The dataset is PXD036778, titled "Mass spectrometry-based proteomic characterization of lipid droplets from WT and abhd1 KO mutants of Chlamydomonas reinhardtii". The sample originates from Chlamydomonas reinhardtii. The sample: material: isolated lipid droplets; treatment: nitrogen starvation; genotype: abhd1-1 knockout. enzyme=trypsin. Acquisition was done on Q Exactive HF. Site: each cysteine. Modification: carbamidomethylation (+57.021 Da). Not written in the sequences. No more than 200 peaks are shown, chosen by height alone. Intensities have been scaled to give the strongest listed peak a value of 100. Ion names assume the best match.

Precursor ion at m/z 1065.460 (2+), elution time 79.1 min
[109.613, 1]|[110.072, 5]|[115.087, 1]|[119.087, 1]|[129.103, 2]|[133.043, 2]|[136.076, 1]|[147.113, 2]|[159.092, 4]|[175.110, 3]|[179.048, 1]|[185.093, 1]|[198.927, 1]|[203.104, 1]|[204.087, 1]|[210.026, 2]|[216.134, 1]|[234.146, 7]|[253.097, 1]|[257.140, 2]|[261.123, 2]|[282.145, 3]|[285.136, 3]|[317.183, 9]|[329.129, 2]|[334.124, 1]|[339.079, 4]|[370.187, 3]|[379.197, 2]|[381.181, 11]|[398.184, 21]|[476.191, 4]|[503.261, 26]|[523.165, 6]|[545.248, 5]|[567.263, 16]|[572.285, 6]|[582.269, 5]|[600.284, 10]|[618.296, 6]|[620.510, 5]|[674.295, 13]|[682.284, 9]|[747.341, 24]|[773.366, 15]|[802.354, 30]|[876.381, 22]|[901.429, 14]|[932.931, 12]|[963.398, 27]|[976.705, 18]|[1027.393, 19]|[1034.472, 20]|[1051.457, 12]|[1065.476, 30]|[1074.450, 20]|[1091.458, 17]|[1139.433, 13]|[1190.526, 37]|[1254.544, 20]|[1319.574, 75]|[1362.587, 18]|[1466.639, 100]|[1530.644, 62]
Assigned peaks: 147.113 -> y1 | 234.146 -> y2 | 381.181 -> y3 | 567.263 -> y4 | 682.284 -> y5 | 1027.393 -> y8 | 1254.544 -> y10 | 1530.644 -> y12 | 203.104 -> b2 | 600.284 -> b5 | 747.341 -> b6 | 876.381 -> b7 | 1190.526 -> b10 | 1319.574 -> b11 | 129.103 -> y1-H2O | 216.134 -> y2-H2O | 317.183 -> y3-CH4SO | 503.261 -> y4-CH4SO | 1091.458 -> y9-CH4SO | 1466.639 -> y12-CH4SO | 185.093 -> b2-H2O | 282.145 -> b3-H2O | 582.269 -> b5-H2O | 175.110 -> a2 | 572.285 -> a5 | 257.140 -> int. HF-CO | 261.123 -> int. PY | 285.136 -> int. HF | 334.124 -> int. WM[Oxidation] | 398.184 -> int. PYH | 545.248 -> int. PYHF | 674.295 -> int. PYHFE | 773.366 -> int. PYHFEV | 110.072 -> Imm-H | 136.076 -> Imm-Y | 159.092 -> Imm-W
Call: TTPYHFEVQSEEDWM[Oxidation]SK, 0.99
Modified residues: oxidation on M15 | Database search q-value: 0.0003 | Taxon: Chlamydomonas reinhardtii | Measured neutral mass: 2128.905 Da | Order taken from the database: P3-H5, V8-Q9